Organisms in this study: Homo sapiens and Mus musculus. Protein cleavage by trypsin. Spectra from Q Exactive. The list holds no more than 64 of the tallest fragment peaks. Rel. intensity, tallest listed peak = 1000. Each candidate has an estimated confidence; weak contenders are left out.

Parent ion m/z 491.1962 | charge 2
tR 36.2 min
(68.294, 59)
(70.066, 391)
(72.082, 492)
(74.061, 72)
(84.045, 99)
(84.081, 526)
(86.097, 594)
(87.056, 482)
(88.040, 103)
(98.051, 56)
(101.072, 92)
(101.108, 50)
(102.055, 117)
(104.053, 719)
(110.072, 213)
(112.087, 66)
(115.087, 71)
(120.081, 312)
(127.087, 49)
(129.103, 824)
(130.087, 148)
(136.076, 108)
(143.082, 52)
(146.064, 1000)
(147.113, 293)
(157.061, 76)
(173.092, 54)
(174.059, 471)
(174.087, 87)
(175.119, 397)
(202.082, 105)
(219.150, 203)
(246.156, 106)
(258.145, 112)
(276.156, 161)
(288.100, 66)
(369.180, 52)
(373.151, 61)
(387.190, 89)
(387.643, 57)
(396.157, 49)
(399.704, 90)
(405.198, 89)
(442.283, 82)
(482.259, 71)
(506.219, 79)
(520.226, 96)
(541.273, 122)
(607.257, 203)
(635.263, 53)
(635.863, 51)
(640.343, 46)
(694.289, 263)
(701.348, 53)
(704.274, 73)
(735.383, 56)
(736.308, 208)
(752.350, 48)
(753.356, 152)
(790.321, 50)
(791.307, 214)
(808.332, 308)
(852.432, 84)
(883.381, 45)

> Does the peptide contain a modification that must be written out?
Yes, acetylation on the N-terminus.

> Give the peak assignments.
y1 at 147.113; y2 at 276.156; y3 at 405.198; y4 at 520.226; y5 at 607.257; y6 at 694.289; y7 at 808.332; b1 at 174.059; b2 at 288.100; y1-H2O at 129.103; y1-NH3 at 130.087; y2-H2O at 258.145; y3-H2O at 387.190; y7-H2O at 790.321; y7-NH3 at 791.307; y7-NH3²⁺ at 396.157; a1 at 146.064; Imm-E-H2O at 84.045; Imm-K-NH3 at 84.081; Imm-N at 87.056; Imm-D at 88.040; Imm-K at 101.108; Imm-E at 102.055; Imm-M at 104.053

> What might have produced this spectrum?
[Acetyl]-MNSSDEEK, firm